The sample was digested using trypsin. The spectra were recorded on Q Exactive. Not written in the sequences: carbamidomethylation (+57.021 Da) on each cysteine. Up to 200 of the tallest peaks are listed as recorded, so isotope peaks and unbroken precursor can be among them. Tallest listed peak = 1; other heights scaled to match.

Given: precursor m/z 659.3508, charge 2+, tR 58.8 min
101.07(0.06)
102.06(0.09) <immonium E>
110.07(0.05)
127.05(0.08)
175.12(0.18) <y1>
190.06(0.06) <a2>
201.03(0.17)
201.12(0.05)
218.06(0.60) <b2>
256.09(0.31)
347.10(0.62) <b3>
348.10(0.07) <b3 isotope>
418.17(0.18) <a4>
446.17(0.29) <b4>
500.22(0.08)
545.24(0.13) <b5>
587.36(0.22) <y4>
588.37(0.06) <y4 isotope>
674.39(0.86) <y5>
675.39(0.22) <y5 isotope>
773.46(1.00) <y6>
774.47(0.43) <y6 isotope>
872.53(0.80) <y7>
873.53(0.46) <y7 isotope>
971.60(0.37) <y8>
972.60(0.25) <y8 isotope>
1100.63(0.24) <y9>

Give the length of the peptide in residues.
It has 11 residues.

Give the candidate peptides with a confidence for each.
GCEVVVSGK(gg)LR
Confidence: 0.99